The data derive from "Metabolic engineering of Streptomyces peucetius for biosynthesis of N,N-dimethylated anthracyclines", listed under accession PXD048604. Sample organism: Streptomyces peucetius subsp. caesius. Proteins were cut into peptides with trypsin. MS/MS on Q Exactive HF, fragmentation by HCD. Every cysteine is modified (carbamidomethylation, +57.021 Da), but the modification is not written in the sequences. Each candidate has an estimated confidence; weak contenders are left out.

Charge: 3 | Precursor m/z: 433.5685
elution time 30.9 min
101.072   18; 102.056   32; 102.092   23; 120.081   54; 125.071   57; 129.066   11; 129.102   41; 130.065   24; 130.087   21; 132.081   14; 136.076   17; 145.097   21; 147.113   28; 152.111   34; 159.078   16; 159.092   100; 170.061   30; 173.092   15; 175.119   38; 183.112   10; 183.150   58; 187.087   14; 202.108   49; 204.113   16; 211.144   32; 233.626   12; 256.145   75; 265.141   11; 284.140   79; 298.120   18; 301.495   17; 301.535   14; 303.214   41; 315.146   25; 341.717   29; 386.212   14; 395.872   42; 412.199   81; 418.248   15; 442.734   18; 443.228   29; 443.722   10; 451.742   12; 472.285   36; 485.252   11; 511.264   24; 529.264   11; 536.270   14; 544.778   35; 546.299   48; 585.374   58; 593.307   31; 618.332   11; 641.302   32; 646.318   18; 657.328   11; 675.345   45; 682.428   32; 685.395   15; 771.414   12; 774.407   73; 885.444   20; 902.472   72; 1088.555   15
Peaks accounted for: [(101.072, "Imm-Q"), (102.056, "Imm-E"), (129.102, "y1-H2O"), (130.087, "y1-NH3"), (147.113, "y1"), (152.111, "y2++"), (159.092, "Imm-W"), (183.150, "a2"), (211.144, "b2"), (265.141, "y4-NH3++"), (301.495, "y7+++"), (303.214, "y2"), (395.872, "y9+++"), (412.199, "int. PWQ"), (442.734, "y7-H2O++"), (443.228, "y7-NH3++"), (451.742, "y7++"), (511.264, "int. PWQV"), (536.270, "y8-NH3++"), (544.778, "y8++"), (546.299, "y4"), (593.307, "y9++"), (657.328, "y5-H2O"), (675.345, "y5"), (774.407, "y6"), (885.444, "y7-NH3"), (902.472, "y7"), (1088.555, "y8")]
Leading candidate: IPWQVEQDRK (very strong)
Mods: none
Theoretical neutral mass: 1297.6779 Da
Precursor error: +4.4 ppm
Share of listed intensity explained: 52%
Bond coverage: 8 of 9
Neutral mass: 1297.684 Da
Order not fixed by the main ion series: Q7-D8